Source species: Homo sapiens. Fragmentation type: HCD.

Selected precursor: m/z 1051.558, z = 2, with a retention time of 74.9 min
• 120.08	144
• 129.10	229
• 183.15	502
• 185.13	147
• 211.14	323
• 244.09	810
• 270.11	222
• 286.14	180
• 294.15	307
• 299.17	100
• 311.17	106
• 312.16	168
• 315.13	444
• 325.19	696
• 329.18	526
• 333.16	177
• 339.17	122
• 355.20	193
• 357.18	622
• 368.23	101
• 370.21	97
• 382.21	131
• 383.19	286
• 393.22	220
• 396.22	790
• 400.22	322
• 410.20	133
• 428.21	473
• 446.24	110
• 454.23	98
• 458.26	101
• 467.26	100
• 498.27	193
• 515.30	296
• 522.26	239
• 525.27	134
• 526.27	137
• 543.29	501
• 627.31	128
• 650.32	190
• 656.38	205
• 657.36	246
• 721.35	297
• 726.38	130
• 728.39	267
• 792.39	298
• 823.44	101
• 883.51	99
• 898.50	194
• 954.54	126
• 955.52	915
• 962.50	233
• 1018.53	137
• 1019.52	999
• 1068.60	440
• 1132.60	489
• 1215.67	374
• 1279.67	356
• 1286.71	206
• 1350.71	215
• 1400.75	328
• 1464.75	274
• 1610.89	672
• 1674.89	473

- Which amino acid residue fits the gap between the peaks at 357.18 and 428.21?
  The gap comes to 71.03. The residue that fits is alanine (A), residue mass 71.04.

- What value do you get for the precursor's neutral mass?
  Taking the proton mass 1.00728 off the m/z and then multiplying by 2 gives 2101.101 Da.

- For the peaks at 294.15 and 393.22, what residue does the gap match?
  gap=99.07; residue=valine (V); residue mass=99.07

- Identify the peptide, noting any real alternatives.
  AGDLAPINAFIGGLAAQEVM[+15.9949]K
Confidence in the match: 90%

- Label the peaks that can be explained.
  F immonium = 120.08, y1-H2O+ = 129.10, b3+ = 244.09, int. GDL = 286.14, y2+ = 294.15, int. INA = 299.17, int. PIN = 325.19, a4+ = 329.18, int. NAF = 333.16, b4-H2O+ = 339.17, b4+ = 357.18, y3+ = 393.22, int. APIN = 396.22, a5+ = 400.22, b5-H2O+ = 410.20, b5+ = 428.21, int. INAF = 446.24, y4-CH4SO+ = 458.26, y4+ = 522.26, b6+ = 525.27, int. PINAF = 543.29, y5+ = 650.32, int. PINAFI = 656.38, y6-CH4SO+ = 657.36, y6+ = 721.35, y7-CH4SO+ = 728.39, y7+ = 792.39, b9+ = 823.44, y9-CH4SO+ = 898.50, y10-CH4SO+ = 955.52, y9+ = 962.50, y10+ = 1019.52, y11-CH4SO+ = 1068.60, y11+ = 1132.60, y12-CH4SO+ = 1215.67, y12+ = 1279.67, y13-CH4SO+ = 1286.71, y13+ = 1350.71, y14-CH4SO+ = 1400.75, y14+ = 1464.75, y16-CH4SO+ = 1610.89, y16+ = 1674.89

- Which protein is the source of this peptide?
  Ubiquitin-like modifier-activating enzyme 1 (UBA1, P22314), residues 391 to 411.